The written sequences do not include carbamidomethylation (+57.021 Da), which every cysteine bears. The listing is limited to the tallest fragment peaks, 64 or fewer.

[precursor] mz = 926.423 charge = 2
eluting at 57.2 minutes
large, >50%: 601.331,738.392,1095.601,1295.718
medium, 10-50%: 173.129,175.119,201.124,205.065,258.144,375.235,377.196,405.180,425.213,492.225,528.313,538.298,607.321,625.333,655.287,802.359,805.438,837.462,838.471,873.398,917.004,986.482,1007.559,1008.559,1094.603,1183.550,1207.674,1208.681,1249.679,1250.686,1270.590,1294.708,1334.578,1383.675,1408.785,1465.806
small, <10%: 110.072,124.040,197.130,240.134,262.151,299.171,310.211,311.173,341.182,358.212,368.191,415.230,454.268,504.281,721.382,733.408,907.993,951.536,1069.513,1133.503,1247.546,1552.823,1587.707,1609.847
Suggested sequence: TVGM(ox)LSNM(ox)IAFYDMAR
ID confidence: 99%
Mods: oxidation on M4 and oxidation on M8 | Matched intensity: 30% | Bonds covered: 13 of 15 | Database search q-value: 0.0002 | Neutral mass: 1850.831 Da
Labelled peaks:
- y1, 175.12
- y3, 377.20
- y4, 492.23
- y5, 655.29
- y6, 802.36
- y7, 873.40
- y8, 986.48
- y9, 1133.50
- y10, 1247.55
- y11, 1334.58
- b2, 201.12
- b3, 258.14
- b4, 405.18
- y9-64, 1069.51
- y10-64, 1183.55
- y11-64, 1270.59
- y12-64, 1383.68
- b3-18, 240.13
- b4-64, 341.18
- b5-64, 454.27
- a2, 173.13

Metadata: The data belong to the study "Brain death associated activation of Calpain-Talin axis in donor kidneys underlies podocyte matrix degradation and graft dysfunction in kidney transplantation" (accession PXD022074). Sampled organism(s): Homo sapiens. Recorded for this sample: run type: fraction series; material: kidney cortex biopsy, pooled; fraction: gel slice 11. The protein sample was treated with trypsin for digestion. Spectrometer: Q Exactive HF.